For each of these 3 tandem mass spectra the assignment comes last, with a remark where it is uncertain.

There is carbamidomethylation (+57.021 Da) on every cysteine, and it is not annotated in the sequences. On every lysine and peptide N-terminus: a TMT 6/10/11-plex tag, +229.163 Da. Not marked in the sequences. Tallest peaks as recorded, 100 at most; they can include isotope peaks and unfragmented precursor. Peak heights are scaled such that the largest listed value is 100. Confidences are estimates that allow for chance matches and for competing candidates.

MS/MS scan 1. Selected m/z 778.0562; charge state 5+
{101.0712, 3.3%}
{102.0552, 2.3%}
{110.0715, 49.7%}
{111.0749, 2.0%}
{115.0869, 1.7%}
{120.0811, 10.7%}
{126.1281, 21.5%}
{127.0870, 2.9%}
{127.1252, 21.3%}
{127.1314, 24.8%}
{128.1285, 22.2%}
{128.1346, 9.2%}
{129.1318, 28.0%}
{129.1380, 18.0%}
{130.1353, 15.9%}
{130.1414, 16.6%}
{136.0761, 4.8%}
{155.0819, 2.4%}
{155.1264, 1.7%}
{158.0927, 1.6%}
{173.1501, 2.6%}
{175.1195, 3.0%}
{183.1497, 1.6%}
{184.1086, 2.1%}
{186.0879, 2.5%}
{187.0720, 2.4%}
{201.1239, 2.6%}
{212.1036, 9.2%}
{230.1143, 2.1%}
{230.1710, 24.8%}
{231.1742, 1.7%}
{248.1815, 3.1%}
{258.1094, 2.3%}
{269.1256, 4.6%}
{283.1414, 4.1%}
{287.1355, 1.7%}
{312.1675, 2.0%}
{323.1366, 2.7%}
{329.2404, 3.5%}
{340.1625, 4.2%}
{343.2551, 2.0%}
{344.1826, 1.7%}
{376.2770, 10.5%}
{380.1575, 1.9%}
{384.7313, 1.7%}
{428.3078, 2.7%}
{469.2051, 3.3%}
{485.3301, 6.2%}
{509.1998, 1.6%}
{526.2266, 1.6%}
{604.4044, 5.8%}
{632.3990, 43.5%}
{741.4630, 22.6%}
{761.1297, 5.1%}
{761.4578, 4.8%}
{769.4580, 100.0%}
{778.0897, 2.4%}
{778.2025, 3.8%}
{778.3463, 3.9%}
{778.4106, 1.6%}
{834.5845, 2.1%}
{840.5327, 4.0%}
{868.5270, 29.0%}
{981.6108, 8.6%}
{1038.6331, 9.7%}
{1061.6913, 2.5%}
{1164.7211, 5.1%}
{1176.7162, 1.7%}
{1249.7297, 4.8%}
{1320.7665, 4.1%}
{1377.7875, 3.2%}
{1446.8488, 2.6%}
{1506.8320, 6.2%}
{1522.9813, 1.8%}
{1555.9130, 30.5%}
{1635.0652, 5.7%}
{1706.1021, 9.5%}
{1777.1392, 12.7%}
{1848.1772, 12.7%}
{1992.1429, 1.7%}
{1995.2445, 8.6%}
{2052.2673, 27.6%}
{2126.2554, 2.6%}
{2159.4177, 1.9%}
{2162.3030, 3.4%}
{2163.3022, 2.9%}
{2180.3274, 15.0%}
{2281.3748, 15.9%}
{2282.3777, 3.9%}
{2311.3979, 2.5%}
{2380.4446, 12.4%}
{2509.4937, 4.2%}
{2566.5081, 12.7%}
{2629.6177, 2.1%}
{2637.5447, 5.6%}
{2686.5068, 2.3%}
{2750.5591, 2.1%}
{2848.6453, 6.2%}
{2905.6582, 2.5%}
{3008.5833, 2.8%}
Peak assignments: 376.28 y1; 834.58 y3; 1164.72 y6; 1635.07 y8; 1706.10 y9; 1777.14 y10; 1848.18 y11; 1995.24 y12; 2052.27 y13; 2180.33 y14; 2281.37 y15; 761.13 y15^3; 2380.44 y16; 2509.49 y17; 2566.51 y18; 2637.54 y19; 2848.65 y21; 2905.66 y22; 329.24 b1; 428.31 b2; 485.33 b3; 632.40 b4; 769.46 b5; 868.53 b6; 981.61 b7; 1038.63 b8; 1249.73 b10; 1320.77 b11; 1377.79 b12; 1506.83 b13; 2162.30 y14-H2O; 604.40 a4; 741.46 a5; 840.53 a6; 127.09 int. GP-CO; 155.08 int. GP; 158.09 int. NA-CO; 184.11 int. PN-CO; 186.09 int. NA; 187.07 int. GE; 201.12 int. VT; 212.10 int. PN; 230.11 int. TQ; 258.11 int. AGE; 269.13 int. GPN; 283.14 int. PNA; 287.14 int. TQG; 340.16 int. GPNA; 469.21 int. PNAGE; 101.07 immonium Q; 102.06 immonium E; 110.07 immonium H; 120.08 immonium F; 230.17 cleaved tag; 126.13 reporter ion; 127.13 reporter ion; 127.13 reporter ion; 128.13 reporter ion; 128.13 reporter ion; 129.13 reporter ion; 129.14 reporter ion; 130.14 reporter ion; 130.14 reporter ion; 111.07 immonium H iso1; 231.17 cleaved tag iso1; 761.46 y15^3 iso1; 2163.30 y14-H2O iso1; 2282.38 y15 iso1
Candidate: VVGFHVLGPNAGEVTQGFAAALKCGLTKK
Confidence in the match: secure
Other candidates: nothing close
Order taken from the database: P9-N10, L22-K23, C24-L26, T27-K28

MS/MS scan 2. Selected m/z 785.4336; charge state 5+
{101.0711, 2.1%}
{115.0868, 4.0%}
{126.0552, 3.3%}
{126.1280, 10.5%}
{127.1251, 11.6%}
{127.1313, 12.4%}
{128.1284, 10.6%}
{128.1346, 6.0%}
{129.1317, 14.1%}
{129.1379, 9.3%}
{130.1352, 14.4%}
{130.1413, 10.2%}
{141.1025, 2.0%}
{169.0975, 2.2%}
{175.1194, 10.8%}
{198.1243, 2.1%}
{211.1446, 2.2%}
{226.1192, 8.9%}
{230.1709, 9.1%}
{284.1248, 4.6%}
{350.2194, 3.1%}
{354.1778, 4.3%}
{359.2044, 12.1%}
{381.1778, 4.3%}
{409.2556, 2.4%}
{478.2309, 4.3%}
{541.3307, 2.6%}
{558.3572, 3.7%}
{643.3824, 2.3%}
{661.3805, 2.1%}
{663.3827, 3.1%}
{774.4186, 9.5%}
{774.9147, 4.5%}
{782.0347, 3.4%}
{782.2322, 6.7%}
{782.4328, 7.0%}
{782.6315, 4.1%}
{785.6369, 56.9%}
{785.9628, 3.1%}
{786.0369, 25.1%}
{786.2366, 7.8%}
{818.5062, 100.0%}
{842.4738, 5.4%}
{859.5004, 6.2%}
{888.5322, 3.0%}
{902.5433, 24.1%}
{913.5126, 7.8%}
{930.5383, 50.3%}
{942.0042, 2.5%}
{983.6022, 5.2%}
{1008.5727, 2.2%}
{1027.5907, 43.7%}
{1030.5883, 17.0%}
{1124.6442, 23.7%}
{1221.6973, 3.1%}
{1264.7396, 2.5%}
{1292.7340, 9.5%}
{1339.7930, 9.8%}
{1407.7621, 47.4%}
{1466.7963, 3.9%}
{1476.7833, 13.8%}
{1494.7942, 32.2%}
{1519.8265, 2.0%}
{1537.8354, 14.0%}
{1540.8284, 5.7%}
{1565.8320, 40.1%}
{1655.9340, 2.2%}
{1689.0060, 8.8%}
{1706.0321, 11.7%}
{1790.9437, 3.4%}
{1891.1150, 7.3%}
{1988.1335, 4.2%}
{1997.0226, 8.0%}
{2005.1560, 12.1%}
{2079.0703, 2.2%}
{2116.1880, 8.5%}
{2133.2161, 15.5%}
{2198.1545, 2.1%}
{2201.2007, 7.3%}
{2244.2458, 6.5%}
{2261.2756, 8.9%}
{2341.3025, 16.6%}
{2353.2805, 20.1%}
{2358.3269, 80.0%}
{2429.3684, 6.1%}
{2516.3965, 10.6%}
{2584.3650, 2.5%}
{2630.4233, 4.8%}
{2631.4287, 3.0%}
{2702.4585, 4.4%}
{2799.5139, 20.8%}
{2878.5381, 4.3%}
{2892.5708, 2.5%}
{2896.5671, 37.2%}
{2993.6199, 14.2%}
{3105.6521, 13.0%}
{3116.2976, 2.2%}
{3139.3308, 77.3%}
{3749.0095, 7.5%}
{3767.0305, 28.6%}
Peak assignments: 175.12 y1; 818.51 y5; 1030.59 y7; 1339.79 y10; 1706.03 y13; 1891.12 y15; 2005.16 y16; 2133.22 y17; 2261.28 y18; 2358.33 y19; 2429.37 y20; 2516.40 y21; 2702.46 y23; 2799.51 y24; 2896.57 y25; 2993.62 y26; 558.36 b3; 859.50 b6; 930.54 b7; 1027.59 b8; 1124.64 b9; 1221.70 b10; 1292.73 b11; 1407.76 b12; 1494.79 b13; 1565.83 b14; 1790.94 b16; 2584.37 b23; 3105.65 b28; 3749.01 b32; 1689.01 y13-NH3; 1988.13 y16-NH3; 2116.19 y17-NH3; 2244.25 y18-NH3; 2341.30 y19-NH3; 2878.54 y25-H2O; 541.33 b3-NH3; 842.47 b6-NH3; 913.51 b7-NH3; 1476.78 b13-H2O; 774.42 b14-H2O^2; 902.54 a7; 1264.74 a11; 1466.80 a13; 1537.84 a14; 782.03 precursor-NH3^5; 141.10 int. AP-CO; 169.10 int. AP; 198.12 int. PQ-CO; 211.14 int. PL; 226.12 int. PQ; 284.12 int. PAD; 354.18 int. PQQ; 381.18 int. PPAD; 478.23 int. PPPAD; 101.07 immonium Q; 230.17 cleaved tag; 126.13 reporter ion; 127.13 reporter ion; 127.13 reporter ion; 128.13 reporter ion; 128.13 reporter ion; 129.13 reporter ion; 129.14 reporter ion; 130.14 reporter ion; 130.14 reporter ion; 774.91 b14-H2O^2 iso1; 782.23 precursor-NH3^5 iso1; 782.43 precursor-NH3^5 iso2; 782.63 precursor-NH3^5 iso3
Candidate: TARPFGAPPPADSAPQQNGQPLRPLVPDASKQR
Confidence in the match: secure
Other candidates: nothing close
Order taken from the database: T1-R3, P4-G6, G19-Q20, P21-R23, P24-V26, P27-D28, A29-Q32

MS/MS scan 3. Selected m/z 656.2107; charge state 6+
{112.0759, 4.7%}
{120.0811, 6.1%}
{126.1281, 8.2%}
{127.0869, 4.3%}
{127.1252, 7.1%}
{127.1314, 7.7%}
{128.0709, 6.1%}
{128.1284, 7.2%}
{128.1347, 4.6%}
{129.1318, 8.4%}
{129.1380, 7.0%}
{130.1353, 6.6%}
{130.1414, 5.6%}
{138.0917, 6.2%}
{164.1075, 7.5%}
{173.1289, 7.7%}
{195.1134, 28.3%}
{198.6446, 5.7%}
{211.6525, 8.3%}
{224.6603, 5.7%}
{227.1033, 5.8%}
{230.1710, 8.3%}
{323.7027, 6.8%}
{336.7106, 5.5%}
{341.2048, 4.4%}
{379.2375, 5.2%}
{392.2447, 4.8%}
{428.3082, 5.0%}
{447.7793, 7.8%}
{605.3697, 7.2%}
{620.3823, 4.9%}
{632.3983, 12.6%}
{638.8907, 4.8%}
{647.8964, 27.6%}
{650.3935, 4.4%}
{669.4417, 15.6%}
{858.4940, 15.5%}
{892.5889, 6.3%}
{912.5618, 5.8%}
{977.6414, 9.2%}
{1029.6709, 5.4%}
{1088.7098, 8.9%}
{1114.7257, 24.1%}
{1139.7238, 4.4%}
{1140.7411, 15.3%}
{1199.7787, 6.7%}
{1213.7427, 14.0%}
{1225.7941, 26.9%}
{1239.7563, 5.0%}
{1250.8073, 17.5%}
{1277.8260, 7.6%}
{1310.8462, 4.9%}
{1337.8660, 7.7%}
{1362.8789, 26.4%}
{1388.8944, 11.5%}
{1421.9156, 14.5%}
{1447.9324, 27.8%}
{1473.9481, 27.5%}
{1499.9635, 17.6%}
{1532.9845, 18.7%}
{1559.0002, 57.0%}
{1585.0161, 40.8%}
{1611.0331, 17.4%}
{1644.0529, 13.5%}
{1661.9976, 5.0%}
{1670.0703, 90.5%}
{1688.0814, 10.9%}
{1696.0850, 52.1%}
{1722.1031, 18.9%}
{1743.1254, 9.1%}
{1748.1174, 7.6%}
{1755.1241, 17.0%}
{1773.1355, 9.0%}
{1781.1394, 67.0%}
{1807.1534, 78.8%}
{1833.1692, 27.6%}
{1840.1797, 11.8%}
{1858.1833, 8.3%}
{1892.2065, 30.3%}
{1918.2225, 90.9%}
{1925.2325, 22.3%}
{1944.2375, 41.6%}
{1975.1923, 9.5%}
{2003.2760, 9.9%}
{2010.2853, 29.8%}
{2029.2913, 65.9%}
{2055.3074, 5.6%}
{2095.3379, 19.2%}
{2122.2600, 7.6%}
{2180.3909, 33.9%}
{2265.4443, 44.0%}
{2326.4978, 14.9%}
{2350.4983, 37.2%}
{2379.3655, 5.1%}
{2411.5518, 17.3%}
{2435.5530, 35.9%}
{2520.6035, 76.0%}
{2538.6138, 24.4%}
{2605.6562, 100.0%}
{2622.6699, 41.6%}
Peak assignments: 1662.00 y13; 1975.19 y16; 2122.26 y17; 2379.37 y19; 428.31 b2; 632.40 b4; 858.49 b6; 120.08 immonium F; 230.17 cleaved tag; 126.13 reporter ion; 127.13 reporter ion; 127.13 reporter ion; 128.13 reporter ion; 128.13 reporter ion; 129.13 reporter ion; 129.14 reporter ion; 130.14 reporter ion; 130.14 reporter ion
Candidate: VVFGPELVSLGPEEQFTVLSLSAGRPKRPHAR
Confidence in the match: uncertain
Other candidates: nothing close

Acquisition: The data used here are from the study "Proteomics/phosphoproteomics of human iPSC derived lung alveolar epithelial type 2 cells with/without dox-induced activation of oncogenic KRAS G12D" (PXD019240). Derived from Homo sapiens. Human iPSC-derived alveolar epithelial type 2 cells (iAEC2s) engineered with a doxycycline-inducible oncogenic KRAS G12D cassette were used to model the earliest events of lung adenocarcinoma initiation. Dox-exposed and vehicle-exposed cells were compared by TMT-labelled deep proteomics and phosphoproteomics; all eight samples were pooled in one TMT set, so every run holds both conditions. For digestion, trypsin was used. MS/MS acquired on Q Exactive HF-X. Peaks come from MaxQuant's processed lists, in which most multiply charged fragments are given as 1+.